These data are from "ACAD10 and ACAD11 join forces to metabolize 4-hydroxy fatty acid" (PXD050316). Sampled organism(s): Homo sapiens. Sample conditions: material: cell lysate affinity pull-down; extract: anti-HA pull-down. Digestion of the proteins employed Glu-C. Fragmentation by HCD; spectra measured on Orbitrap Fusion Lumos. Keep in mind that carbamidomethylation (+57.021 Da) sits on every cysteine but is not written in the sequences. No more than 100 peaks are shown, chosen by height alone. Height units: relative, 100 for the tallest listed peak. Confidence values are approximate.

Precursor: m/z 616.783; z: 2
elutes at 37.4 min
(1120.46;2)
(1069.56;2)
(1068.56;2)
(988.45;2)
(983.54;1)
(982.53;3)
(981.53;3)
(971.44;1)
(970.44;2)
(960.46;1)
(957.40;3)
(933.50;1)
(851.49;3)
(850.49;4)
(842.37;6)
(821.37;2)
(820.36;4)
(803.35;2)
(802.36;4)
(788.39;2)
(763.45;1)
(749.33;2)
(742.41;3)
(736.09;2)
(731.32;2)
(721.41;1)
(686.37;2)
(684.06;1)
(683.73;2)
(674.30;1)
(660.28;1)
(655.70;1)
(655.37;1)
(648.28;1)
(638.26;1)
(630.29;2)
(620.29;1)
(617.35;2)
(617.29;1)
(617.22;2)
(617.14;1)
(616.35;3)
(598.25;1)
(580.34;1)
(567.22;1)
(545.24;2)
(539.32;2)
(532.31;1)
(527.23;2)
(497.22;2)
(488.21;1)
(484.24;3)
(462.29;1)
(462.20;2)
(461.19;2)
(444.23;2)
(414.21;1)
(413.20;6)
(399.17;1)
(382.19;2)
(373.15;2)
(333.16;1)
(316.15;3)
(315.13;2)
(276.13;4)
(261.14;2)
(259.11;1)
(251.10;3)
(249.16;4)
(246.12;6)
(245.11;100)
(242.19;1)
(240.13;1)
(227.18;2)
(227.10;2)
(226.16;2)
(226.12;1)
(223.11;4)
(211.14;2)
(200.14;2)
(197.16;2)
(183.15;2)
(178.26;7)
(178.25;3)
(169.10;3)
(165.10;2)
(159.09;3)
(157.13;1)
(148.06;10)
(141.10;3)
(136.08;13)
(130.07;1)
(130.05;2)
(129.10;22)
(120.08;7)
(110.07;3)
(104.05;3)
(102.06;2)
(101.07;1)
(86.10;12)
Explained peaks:
101.07,imm Q
102.06,imm E
120.08,imm F
130.05,y1-H2O
141.10,int(AP-CO)
148.06,y1
159.09,imm W
169.10,int(AP)
227.10,y2-H2O
240.13,int(APA)
245.11,y2
246.12,y2+i
259.11,b2-NH3
276.13,b2
315.13,int(QGE)
316.15,y3
333.16,b3
373.15,int(GEW)
413.20,y4
414.21,y4+i
462.20,b4
484.24,y5
488.21,int(EWTA)
620.29,a5
648.28,b5
731.32,b6-H2O
749.33,b6
802.36,b7-H2O
803.35,b7-H2O+i
820.36,b7
821.37,b7+i
960.46,a9
970.44,b9-H2O
971.44,b9-H2O+i
988.45,b9
Likeliest peptide: FQGEWTAPAPE, 0.99
Modifications: none; Elemental formula: C57H77N13O18; Calculated mass: 1231.5510 Da; Matched intensity: 53%; Cleavages seen: 9 of 10; Protein: Small ribosomal subunit protein uS2 (RPSA, P08865); Species: Homo sapiens; Measured neutral mass: 1231.551 Da